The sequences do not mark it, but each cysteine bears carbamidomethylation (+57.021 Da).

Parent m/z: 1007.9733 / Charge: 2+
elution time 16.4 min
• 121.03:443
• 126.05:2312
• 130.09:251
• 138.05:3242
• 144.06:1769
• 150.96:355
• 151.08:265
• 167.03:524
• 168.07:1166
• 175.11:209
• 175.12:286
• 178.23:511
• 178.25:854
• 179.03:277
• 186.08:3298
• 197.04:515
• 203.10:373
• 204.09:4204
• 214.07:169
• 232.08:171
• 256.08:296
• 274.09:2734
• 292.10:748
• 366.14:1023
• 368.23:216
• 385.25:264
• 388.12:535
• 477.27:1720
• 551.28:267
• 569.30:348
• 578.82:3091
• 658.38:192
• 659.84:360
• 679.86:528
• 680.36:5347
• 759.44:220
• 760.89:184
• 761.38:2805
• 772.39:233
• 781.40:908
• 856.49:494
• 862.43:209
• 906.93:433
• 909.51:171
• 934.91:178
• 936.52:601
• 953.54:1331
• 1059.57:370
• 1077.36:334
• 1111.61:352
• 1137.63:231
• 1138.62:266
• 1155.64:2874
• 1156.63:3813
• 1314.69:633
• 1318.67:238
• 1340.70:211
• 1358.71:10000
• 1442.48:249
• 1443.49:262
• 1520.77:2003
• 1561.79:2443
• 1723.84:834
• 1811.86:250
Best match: TTPPTTATPIR with O-linked sugar of composition HexNAc2Hex1NeuAc1 (+859.307 Da) (unlocalised)
Estimated confidence: 0.90
Precursor neutral mass: 2013.932 Da
Labelled peaks: 138.05 ox HexNAc fragment | 144.06 ox HexNAc fragment | 168.07 ox HexNAc-2H2O | 175.11 a(2) | 175.12 y(1) | 186.08 ox HexNAc-H2O | 203.10 b(2) | 204.09 ox HexNAc | 274.09 ox NeuAc-H2O | 292.10 ox NeuAc | 366.14 ox HexHexNAc | 368.23 y(3)-NH3 | 385.25 y(3) | 477.27 y(9)²⁺ | 569.30 PPTTAT internal | 658.38 y(6) | 679.86 Y1²⁺ | 759.44 y(7) | 856.49 y(8) | 936.52 y(9)-NH3 | 953.54 y(9) | 1155.64 Y0 | 1358.71 Y1

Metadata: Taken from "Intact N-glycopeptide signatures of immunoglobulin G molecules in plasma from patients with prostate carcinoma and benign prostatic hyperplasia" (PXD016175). Enzymatic digestion was performed using trypsin. The measurements used Orbitrap Fusion Lumos as the mass spectrometer and HCD for fragmentation.